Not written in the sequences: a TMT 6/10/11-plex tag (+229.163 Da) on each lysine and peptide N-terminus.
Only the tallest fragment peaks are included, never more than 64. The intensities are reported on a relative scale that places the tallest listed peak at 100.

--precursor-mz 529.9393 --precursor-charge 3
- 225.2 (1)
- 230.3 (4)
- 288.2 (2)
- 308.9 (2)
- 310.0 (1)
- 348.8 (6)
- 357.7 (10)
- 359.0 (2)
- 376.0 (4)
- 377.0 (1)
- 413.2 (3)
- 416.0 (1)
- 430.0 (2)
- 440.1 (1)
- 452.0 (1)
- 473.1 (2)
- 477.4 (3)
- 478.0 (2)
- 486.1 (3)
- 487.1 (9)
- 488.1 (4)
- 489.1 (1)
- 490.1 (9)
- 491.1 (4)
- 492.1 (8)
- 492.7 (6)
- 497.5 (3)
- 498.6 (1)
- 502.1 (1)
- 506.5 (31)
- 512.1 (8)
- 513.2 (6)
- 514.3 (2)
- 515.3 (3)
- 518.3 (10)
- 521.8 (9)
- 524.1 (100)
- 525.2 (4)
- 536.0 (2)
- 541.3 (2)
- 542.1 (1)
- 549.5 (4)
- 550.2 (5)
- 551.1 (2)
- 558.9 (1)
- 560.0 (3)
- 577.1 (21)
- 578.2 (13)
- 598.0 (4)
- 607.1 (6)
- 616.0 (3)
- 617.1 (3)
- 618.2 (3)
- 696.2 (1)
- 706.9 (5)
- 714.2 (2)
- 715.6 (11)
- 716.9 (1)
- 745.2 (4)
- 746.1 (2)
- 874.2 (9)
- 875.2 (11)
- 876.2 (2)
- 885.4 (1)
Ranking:
1) EEEQEHSNK [almost certain]
Modifications: only the fixed ones
Calculated monoisotopic mass: 1586.7942 Da
Precursor error: +1.2 ppm
Cleavages seen: 6 of 8
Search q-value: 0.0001
Precursor neutral mass: 1586.796 Da
Residues the ladder does not order: E1-E3
Peak labels:
- y4^2, 357.7
- y1, 376.0
- y2-NH3, 473.1
- y6^2, 486.1
- y2, 490.1
- b6^2, 506.5
- prec-H2O^3, 524.1
- y3, 577.1
- y4, 714.2
- b4, 745.2
- b4+i, 746.1
- b5, 874.2

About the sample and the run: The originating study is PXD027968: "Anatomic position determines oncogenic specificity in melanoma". Derived from Homo sapiens. Conditions of this sample: strain: WM3918; material: melanoma cells; genotype: CRKL overexpression; extract: anti-V5 immunoprecipitation; multiplexed groups: V5-tagged CRKL bait (6 replicates) and untagged CRKL control (5 replicates). Digestion enzyme: trypsin. Mass spectrometer Orbitrap Fusion Lumos, fragmentation CID. MS2 resolution: low (0.5 m/z tolerance).